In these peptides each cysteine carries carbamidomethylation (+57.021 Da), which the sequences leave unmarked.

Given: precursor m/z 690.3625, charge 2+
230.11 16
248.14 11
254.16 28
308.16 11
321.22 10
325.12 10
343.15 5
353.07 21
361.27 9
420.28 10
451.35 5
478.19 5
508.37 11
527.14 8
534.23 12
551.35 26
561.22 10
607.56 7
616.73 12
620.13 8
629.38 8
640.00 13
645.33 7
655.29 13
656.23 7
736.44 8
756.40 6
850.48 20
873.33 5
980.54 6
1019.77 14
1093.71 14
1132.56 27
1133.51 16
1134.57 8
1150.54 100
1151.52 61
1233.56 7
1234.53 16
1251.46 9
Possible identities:
- TKGNENEVFLTK 99%
Formula: C60H98N16O21; Calculated monoisotopic mass: 1378.7092 Da; Precursor mass error: +0.9 ppm; Backbone bonds with an ion: 10 of 11; Protein's organism: Bacillus subtilis; Observed mass: 1378.710 Da
Assignments: 248.14: y2; 361.27: y3; 508.37: y4; 607.56: y5; 736.44: y6; 850.48: y7; 1093.71: y9; 1150.54: y10; 640.00: y11^2+; 230.11: b2; 1132.56: b10; 1233.56: b11; 343.15: y3-H2O; 756.40: b7-NH3; 1133.51: b10 iso1; 1151.52: y10 iso1

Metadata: Material from Bacillus subtilis subsp. subtilis str. 168 was analysed. Experimental condition: strain: 168; material: cells; medium: LB; extract: anti-FLAG affinity pull-down, in-gel tryptic digest. Digestion: trypsin. Recorded on Q Exactive Plus. Fragment tolerance: 0.5 m/z.